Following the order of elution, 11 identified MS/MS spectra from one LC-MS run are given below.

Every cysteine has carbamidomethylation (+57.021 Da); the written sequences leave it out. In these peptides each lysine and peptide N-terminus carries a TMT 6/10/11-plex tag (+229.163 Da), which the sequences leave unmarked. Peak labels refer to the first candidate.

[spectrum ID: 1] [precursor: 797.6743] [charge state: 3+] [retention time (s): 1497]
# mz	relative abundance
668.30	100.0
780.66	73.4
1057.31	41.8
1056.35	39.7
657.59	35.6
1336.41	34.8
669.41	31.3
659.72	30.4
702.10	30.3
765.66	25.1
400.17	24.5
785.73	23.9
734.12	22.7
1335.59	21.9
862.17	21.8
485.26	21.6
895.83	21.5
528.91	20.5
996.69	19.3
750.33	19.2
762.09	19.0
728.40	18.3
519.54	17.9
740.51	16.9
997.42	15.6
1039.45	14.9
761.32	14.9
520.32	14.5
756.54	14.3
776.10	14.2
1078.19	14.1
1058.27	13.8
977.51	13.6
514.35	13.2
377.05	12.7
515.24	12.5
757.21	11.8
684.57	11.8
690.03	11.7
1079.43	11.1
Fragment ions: 377.05 is b4 2+, 400.17 is y3, 485.26 is b6 2+, 514.35 is y4, 528.91 is b7 2+, 657.59 is b9 2+, 668.30 is y11 2+, 740.51 is y13 2+, 761.32 is y6, 765.66 is b11 2+, 862.17 is y7, 895.83 is b13 2+, 977.51 is y8, 996.69 is b15 2+, 1039.45 is b7-NH3, 1056.35 is b7, 1078.19 is y9, 1335.59 is y11
Candidate sequences: {"QHQECGSPCTDTCSNPQR": 0.99}

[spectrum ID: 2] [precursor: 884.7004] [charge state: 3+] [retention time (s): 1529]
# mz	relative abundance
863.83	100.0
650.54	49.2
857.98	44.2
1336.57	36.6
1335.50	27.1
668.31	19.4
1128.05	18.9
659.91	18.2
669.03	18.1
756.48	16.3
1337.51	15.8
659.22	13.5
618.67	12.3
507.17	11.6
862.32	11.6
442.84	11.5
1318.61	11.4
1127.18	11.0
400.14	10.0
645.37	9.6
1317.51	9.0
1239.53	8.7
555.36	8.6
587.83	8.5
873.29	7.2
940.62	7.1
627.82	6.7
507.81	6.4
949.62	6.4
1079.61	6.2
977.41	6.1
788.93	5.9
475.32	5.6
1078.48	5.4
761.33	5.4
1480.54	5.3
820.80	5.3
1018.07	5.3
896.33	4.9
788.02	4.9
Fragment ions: 400.14 is y3, 442.84 is b5 2+, 507.17 is b6 2+, 659.22 is b9 2+ or y11-H2O 2+, 668.31 is y11 2+, 756.48 is b4, 761.33 is y6, 788.02 is b11 2+, 820.80 is y14 2+, 862.32 is y7, 896.33 is b13 2+, 977.41 is y8, 1078.48 is y9, 1127.18 is b17 2+, 1239.53 is b19 2+, 1317.51 is b9, 1335.50 is y11
Candidate sequences: {"NM[Oxidation]QHQECGSPCTDTCSNPQR": 0.98}

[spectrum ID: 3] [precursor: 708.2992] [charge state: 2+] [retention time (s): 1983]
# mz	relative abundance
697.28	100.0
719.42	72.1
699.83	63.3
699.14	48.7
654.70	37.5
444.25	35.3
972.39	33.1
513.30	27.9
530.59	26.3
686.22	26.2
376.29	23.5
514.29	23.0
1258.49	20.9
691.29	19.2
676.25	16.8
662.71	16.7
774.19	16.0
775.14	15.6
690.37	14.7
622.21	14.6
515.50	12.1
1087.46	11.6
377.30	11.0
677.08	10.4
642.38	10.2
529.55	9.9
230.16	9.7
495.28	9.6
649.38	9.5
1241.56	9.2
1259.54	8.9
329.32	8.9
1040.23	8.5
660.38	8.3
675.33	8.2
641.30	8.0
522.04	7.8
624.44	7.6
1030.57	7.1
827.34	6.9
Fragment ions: 329.32 is b1, 444.25 is b2, 697.28 is y5, 699.14 is precursor-H2O 2+, 719.42 is b4, 972.39 is y7, 1087.46 is y8, 1241.56 is b8
Candidate sequences: {"VDCN[Deamidated]TCTCR": 0.98}

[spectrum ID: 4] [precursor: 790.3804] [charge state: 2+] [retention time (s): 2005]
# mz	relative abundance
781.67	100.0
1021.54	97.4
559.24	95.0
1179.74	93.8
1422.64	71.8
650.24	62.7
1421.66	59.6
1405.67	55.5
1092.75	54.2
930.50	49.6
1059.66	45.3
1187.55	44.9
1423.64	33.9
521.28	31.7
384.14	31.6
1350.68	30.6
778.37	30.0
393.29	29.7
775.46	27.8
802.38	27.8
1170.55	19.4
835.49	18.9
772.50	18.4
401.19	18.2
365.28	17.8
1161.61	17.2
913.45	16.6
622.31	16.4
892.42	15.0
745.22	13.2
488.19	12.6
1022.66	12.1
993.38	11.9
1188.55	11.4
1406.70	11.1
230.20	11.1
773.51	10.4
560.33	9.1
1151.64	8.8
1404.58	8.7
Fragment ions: 365.28 is a1, 393.29 is b1, 401.19 is y3, 488.19 is y4, 521.28 is b2, 559.24 is y5, 560.33 is y5 iso1, 622.31 is a3, 650.24 is b3, 745.22 is y7, 778.37 is b4, 781.67 is precursor-H2O 2+, 802.38 is y8, 835.49 is b5, 892.42 is b6, 913.45 is y9-NH3, 930.50 is y9, 1021.54 is b7, 1022.66 is b7 iso1, 1059.66 is y10, 1161.61 is b9-H2O, 1170.55 is y11-NH3, 1187.55 is y11, 1188.55 is y11 iso1, 1405.67 is b11, 1406.70 is b11 iso1
Candidate sequences: {"YQEQGGEASPQ[Deamidated]R": 0.98}

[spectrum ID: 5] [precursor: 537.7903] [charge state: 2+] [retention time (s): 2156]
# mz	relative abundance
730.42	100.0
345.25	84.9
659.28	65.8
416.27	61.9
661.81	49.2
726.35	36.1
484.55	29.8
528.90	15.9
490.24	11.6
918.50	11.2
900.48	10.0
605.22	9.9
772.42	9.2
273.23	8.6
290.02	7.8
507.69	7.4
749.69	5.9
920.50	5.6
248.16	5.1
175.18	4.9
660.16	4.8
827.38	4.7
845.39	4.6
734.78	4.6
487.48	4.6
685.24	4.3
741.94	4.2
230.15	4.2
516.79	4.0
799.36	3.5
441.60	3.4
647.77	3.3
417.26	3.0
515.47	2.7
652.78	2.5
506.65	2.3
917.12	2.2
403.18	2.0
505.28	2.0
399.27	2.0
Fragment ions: 175.18 is y1, 345.25 is b1, 416.27 is y3 or b2, 528.90 is precursor-H2O 2+, 659.28 is y6, 660.16 is y6 iso1, 730.42 is y7, 772.42 is b6, 900.48 is b7
Candidate sequences: {"N[Deamidated]AAGDLQR": 0.98}

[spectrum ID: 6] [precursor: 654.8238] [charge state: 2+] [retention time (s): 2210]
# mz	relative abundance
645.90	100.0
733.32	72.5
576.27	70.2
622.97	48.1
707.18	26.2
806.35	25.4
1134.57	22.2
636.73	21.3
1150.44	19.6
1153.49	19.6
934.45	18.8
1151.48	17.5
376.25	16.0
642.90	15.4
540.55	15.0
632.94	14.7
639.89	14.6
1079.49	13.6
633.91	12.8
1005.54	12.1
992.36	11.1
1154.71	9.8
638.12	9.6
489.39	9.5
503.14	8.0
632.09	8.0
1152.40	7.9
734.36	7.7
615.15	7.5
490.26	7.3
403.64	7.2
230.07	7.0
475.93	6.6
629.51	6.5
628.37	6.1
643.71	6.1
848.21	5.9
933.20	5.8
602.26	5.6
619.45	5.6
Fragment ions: 503.14 is y4, 576.27 is b4, 602.26 is y5, 645.90 is precursor-H2O 2+, 707.18 is b5, 733.32 is y6, 734.36 is y6 iso1, 806.35 is b6, 848.21 is y7, 934.45 is b7, 992.36 is y9, 1005.54 is b8, 1134.57 is b9
Candidate sequences: {"SGSDMVQAER": 0.99}

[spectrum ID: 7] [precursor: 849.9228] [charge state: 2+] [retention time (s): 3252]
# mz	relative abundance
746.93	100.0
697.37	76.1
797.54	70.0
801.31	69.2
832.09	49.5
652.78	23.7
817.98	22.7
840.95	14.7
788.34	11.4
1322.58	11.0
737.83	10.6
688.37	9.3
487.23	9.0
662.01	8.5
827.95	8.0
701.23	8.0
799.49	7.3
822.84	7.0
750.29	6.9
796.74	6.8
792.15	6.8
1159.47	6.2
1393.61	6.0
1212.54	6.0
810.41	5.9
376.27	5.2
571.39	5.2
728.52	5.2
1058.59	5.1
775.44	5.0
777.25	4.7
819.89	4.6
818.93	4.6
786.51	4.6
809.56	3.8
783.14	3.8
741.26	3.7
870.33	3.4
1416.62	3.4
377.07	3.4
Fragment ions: 487.23 is b2, 799.49 is b5, 840.95 is precursor-H2O 2+, 1058.59 is b8, 1159.47 is b9, 1212.54 is y12, 1322.58 is b10, 1393.61 is b11
Candidate sequences: {"QEPSQGTTTYAVTS": 0.90}

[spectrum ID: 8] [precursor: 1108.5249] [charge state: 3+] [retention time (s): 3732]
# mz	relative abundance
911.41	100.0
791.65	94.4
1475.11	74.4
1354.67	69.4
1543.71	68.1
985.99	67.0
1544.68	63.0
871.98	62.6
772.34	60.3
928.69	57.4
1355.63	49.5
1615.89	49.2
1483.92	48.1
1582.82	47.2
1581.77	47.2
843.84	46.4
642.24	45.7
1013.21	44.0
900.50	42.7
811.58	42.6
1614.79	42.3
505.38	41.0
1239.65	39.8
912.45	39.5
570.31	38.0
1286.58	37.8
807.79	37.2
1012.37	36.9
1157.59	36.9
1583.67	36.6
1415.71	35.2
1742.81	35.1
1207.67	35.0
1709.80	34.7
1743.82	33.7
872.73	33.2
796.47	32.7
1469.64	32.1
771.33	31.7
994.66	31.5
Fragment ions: 505.38 is y2, 570.31 is b4, 771.33 is y4, 772.34 is y11 2+, 791.65 is b13 2+, 796.47 is b6, 843.84 is y13 2+ or y21 3+, 871.98 is y14 2+, 900.50 is y5, 911.41 is b7, 912.45 is b7 iso1, 928.69 is y15 2+, 1012.37 is b8, 1157.59 is y7, 1239.65 is b10, 1286.58 is y8, 1354.67 is b11, 1355.63 is b11 iso1, 1415.71 is y9, 1475.11 is b26 2+, 1543.71 is y11, 1544.68 is y11 iso1, 1581.77 is b13, 1582.82 is b13 iso1, 1614.79 is y12, 1615.89 is y12 iso1, 1709.80 is b15, 1742.81 is y14, 1743.82 is y14 iso1
Candidate sequences: {"EGPGPEDTVQDNLGAAGAEEEQEEHQ[Deamidated]K": 0.98}

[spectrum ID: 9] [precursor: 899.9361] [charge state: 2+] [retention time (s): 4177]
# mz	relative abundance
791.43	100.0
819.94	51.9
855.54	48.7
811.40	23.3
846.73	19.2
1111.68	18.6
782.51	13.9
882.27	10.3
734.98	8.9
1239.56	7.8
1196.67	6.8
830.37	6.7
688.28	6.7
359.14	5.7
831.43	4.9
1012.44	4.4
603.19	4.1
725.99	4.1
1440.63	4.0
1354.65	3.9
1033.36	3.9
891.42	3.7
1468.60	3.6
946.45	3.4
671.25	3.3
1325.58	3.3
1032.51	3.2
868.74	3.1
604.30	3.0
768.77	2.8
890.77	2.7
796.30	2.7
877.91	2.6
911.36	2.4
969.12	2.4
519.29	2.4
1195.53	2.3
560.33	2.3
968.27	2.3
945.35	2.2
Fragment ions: 359.14 is b1, 560.33 is y6, 671.25 is y7-NH3, 688.28 is y7, 796.30 is b6, 911.36 is b7, 1012.44 is b8, 1111.68 is b9, 1239.56 is b10, 1354.65 is b11, 1468.60 is b12
Candidate sequences: {"EGPGPEDTVQDNLGAA": 0.90}

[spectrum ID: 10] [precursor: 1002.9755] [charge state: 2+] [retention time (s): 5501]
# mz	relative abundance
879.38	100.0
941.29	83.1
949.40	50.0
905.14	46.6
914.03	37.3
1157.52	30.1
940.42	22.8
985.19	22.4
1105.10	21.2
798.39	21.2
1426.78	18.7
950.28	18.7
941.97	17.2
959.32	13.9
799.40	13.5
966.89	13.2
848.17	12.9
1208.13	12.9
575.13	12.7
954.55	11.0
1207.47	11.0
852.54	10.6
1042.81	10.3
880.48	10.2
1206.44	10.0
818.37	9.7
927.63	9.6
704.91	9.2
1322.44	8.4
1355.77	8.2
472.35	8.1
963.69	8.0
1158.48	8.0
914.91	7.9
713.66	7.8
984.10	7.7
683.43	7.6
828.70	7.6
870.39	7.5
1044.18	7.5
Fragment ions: 683.43 is b5, 798.39 is b6, 799.40 is b6 iso1, 848.17 is y9, 927.63 is b7, 1157.52 is b9, 1158.48 is b9 iso1, 1207.47 is y12, 1322.44 is y13, 1355.77 is b11, 1426.78 is b12
Candidate sequences: {"LGLGIDEDDPTADDTSAA": 0.90}

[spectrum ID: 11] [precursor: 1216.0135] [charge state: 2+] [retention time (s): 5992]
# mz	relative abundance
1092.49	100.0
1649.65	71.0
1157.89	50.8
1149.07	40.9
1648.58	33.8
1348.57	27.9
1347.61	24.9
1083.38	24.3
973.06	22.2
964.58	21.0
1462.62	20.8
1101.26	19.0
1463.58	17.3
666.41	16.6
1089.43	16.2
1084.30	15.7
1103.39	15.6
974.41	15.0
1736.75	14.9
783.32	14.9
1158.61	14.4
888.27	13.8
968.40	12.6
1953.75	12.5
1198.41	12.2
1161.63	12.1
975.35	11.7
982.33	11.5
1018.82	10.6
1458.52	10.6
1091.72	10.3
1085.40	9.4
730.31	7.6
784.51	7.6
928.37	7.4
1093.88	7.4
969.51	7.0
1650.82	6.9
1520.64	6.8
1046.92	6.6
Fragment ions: 730.31 is b4, 783.32 is y7, 784.51 is y7 iso1, 974.41 is b6, 975.35 is b6 iso1, 1089.43 is b7, 1347.61 is b9, 1462.62 is b10, 1463.58 is b10 iso1, 1648.58 is b12
Candidate sequences: {"LEEEDEDEEDGESGCTFLV": 0.90}

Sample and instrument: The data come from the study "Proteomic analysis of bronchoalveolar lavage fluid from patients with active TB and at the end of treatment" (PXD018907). Species of origin: Homo sapiens. Exploratory study of the host proteome in bronchoalveolar lavage fluid supernatant from tuberculosis patients, comparing active pretreatment TB cases with clinically cured patients at the end of standard 6-month therapy (one of whom later relapsed). All ten patient samples were multiplexed in a single TMT 10-plex set and fractionated into 10 fractions before LC-MS. Recorded for this sample: material: bronchoalveolar lavage fluid supernatant; mixed groups: active TB pretreatment and end of treatment in one TMT set; extract: albumin and IgG depleted, C18 StageTip fractionated peptides; fraction: fraction 1. The protease here was trypsin. Acquisition details: instrument Orbitrap Fusion Lumos, fragmentation CID. MS2 resolution: low (0.5 m/z tolerance).